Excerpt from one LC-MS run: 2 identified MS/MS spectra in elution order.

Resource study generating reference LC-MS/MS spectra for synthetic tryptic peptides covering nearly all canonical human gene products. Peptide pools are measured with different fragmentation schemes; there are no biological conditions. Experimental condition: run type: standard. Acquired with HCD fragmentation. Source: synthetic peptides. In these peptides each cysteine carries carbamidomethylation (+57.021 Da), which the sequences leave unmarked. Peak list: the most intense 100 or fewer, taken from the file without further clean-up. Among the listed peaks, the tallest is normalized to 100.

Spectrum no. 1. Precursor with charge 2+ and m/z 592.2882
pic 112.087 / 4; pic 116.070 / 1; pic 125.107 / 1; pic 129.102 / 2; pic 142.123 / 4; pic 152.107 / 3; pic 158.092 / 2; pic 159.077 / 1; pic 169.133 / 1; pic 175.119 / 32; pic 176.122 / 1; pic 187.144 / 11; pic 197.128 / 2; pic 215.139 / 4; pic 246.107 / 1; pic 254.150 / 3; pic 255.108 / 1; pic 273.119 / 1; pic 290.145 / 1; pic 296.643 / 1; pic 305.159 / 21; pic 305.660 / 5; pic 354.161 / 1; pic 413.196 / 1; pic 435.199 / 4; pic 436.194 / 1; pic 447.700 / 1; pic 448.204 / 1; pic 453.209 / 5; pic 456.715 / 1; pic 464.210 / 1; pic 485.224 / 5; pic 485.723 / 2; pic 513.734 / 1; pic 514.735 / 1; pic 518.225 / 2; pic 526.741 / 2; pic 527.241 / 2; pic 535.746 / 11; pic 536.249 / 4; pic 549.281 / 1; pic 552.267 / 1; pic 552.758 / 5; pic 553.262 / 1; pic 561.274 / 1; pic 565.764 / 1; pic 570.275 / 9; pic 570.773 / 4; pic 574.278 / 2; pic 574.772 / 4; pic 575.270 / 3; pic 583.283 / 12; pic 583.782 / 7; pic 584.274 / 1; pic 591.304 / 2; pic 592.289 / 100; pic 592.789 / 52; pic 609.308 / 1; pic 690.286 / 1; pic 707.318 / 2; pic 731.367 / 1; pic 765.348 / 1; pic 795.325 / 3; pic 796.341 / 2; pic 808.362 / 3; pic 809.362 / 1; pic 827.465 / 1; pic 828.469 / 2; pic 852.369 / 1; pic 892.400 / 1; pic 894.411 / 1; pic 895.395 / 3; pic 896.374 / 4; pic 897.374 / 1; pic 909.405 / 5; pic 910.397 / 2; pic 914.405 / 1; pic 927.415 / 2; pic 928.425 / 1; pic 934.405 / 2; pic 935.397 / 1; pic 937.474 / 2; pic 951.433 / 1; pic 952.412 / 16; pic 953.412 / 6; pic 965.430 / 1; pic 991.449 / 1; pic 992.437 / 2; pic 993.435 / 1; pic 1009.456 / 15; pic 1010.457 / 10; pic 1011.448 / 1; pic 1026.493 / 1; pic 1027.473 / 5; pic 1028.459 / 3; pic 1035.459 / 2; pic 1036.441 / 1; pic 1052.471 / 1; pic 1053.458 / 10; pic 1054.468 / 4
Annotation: y1+ +R (175.119), y2+ +D (290.145), y3+ +Y (453.209), y4+ +R (609.308), y6++ +TD (413.196), y7++ +S (456.715), y8++ +G (485.224), y9++ +T (535.746), b2+ +LT (215.139), b7+ (731.367), b9+ +YD (1009.456), y1-NH3+ (158.092), y2-NH3+ (273.119), y3-H2O+ (435.199), y5-NH3++ (354.161), y6-NH3+ (808.362), y7-H2O+ (894.411), y7-NH3+ (895.395), y8-H2O+ (951.433), y8-NH3+ (952.412), y9-H2O+ (1052.471), y9-NH3+ (1053.458), y9-H2O++ (526.741), b2-H2O+ (197.128), b3-H2O+ (254.150), b9-H2O+ (991.449), b9-NH3+ (992.437), a2+ (187.144), precursor-H2O++ (583.283), precursor++ (592.289), TG internal (159.077), TGS internal (246.107), TDRY internal (536.249), imm. R-NH3 (112.087), y1+ 13C (176.122), y8++ 13C (485.723), y9-H2O++ 13C (527.241), precursor-H2O++ 13C (583.782), precursor++ 13C (592.789), y6-NH3+ 13C (809.362), y8-NH3+ 13C (953.412), b9-NH3+ 13C (993.435), b9+ 13C (1010.457), y9-NH3+ 13C (1054.468)
Call: LTGSTDRYDR (prob. 99%)
Mass error: -0.9 ppm | Intensity explained: 72% | Cleavages seen: 8 of 9 | Observed mass: 1182.562 Da | Order not fixed by the main ion series: T5-D6

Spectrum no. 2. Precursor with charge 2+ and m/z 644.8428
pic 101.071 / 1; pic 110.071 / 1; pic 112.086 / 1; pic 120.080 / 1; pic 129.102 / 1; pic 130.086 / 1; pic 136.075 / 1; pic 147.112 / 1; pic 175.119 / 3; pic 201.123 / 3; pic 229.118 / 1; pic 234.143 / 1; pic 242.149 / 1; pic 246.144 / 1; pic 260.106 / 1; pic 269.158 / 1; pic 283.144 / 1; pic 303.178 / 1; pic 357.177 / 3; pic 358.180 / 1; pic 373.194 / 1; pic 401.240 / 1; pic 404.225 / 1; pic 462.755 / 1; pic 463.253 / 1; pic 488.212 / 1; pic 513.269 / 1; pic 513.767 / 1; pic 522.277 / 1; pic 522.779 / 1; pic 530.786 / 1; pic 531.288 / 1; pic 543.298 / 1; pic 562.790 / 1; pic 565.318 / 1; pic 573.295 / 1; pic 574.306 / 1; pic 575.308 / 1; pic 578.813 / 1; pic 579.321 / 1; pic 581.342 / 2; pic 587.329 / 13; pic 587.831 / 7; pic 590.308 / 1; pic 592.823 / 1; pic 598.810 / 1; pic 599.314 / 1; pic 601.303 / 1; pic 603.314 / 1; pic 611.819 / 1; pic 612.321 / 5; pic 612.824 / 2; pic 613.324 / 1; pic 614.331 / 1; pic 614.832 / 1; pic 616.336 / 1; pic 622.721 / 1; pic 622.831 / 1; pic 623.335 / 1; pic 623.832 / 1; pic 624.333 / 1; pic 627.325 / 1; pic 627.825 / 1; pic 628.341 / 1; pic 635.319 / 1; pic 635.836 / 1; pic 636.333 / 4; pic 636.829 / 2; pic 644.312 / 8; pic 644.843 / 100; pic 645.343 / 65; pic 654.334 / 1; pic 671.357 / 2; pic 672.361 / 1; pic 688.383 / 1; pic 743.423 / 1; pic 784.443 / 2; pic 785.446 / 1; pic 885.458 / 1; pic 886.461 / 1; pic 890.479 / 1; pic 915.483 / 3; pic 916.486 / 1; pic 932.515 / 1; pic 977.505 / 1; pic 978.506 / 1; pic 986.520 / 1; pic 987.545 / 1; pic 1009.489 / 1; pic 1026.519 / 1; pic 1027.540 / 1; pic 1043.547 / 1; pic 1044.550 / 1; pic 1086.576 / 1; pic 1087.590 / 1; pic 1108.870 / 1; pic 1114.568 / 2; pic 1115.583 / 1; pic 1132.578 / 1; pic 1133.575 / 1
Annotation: y1+ +R (175.119), y2+ +Q (303.178), y3+ +T (404.225), y5+ +QR (688.383), y6++ +L (401.240), y7+ +M (932.515), y8++ +Q (530.786), y9++ +L (587.329), b2+ +DL (229.118), b3+ +Q (357.177), b4+ +M (488.212), b5+ +L (601.303), b7+ +QR (885.458), b8+ +T (986.520), b9+ +Q (1114.568), y4-NH3+ (543.298), y5-NH3+ (671.357), y6-NH3+ (784.443), y7-NH3+ (915.483), y8-NH3+ (1043.547), y8-NH3++ (522.277), y9-NH3++ (578.813), a2+ (201.123), a9+ (1086.576), precursor-H2O++ (635.836), precursor-NH3++ (636.333), precursor++ (644.843), LQ internal (242.149), QM internal (260.106), imm. Q (101.071), imm. R-NH3 (112.086), b3+ 13C (358.180), y8-NH3++ 13C (522.779), y8++ 13C (531.288), y9-NH3++ 13C (579.321), y9++ 13C (587.831), precursor-NH3++ 13C (636.829), precursor++ 13C (645.343), y5-NH3+ 13C (672.361), y6-NH3+ 13C (785.446), b7+ 13C (886.461), y7-NH3+ 13C (916.486), y8-NH3+ 13C (1044.550)
Call: DLQMLQRTQR (prob. 99%)
Mass error: -0.5 ppm | Intensity explained: 84% | Cleavages seen: 8 of 9 | Observed mass: 1287.671 Da | Order not fixed by the main ion series: Q6-R7